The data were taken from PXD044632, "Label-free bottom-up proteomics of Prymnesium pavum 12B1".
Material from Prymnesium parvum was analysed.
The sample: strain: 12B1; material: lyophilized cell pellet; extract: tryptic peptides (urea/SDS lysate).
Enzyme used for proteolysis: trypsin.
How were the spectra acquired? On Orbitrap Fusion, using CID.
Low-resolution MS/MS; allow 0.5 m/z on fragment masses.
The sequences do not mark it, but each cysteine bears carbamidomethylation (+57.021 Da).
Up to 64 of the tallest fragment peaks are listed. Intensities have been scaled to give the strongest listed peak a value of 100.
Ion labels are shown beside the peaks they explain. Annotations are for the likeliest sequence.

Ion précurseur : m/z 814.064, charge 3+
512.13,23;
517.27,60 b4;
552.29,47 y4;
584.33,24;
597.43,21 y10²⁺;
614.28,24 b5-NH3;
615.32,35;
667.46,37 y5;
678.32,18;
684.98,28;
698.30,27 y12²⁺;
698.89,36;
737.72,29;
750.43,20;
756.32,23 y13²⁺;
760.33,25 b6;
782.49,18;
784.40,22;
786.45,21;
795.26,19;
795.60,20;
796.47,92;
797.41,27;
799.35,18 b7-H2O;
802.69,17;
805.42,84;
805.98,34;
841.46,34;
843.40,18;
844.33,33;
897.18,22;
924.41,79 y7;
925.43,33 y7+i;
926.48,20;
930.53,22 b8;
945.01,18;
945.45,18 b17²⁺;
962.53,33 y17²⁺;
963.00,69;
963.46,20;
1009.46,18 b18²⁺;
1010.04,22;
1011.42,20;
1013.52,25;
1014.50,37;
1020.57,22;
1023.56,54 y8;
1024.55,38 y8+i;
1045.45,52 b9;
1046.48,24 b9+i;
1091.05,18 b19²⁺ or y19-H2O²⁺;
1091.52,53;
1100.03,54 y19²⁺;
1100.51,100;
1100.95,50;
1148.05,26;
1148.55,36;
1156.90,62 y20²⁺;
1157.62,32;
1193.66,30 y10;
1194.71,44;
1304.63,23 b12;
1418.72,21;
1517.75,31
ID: KICDNEGIDTTGLVEKDEYIK
Estimated confidence: 99%
Other contenders: none found
Modified residues: only the fixed ones
Calculated mass: 2439.1839 Da
Matched intensity: 39%
Cleavages seen: 13 of 20
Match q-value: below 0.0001
Source protein: Mesencephalic astrocyte-derived neurotrophic factor homolog (AB1Y20_011520, A0AB34IIG2)
Organism: Prymnesium parvum
Precursor neutral mass: 2439.170 Da
Order not shown by the fragments: C3-D4, N5-E6, G7-I8, E15-K16, Y19-K21